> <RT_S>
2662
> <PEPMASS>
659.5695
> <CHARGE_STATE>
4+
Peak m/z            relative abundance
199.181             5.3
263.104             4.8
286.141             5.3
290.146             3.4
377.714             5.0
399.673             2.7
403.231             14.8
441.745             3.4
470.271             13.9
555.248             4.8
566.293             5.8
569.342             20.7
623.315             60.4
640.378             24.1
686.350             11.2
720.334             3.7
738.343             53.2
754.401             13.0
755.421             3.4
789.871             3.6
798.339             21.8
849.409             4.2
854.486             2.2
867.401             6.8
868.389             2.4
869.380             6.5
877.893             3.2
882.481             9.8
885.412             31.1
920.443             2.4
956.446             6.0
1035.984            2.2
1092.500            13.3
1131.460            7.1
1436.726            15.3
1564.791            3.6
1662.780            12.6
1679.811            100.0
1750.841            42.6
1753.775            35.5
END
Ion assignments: 290.15 [y2], 403.23 [y3], 566.29 [y4], 623.32 [y5], 738.34 [y6], 885.41 [y7], 956.45 [y8], 1753.78 [y15], 470.27 [b4], 569.34 [b5], 640.38 [b6], 377.71 [b7^2+], 882.48 [b8], 441.75 [b8^2+], 1436.73 [b13], 1564.79 [b14], 1679.81 [b15], 1750.84 [b16], 720.33 [y6-H2O], 867.40 [y7-H2O], 868.39 [y7-NH3], 1662.78 [b15-NH3], 854.49 [a8], 263.10 [internal FD], 555.25 [internal PGRED]
Candidate sequences:
1) ARLEVANQPGREDQDAFDGYLDR (99%)
Molecular formula: C111H171N35O40
Precursor mass error: +2.5 ppm
Explained intensity: 82%
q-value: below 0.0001
From protein: Uncharacterized protein (SMACR_00499, A0A8S9A5G4)
Position in protein: 50-72
Organism: Sordaria macrospora
Looks chimeric with: LLGDAYPEDVAR (2+, m/z 659.84): 686.35 [y6], 849.41 [y7], 920.44 [y8], 1092.50 [y10]

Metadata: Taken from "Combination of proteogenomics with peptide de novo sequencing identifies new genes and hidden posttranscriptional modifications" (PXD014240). The sample was prepared from Sordaria macrospora. Conditions of this sample: strain: R19027 (wild type); genotype: wild type; genome: PRJNA391581; material: mycelium; time: 7 days; medium: BMM liquid medium; method: trypsin digestion, pH 8. The digesting enzyme was trypsin.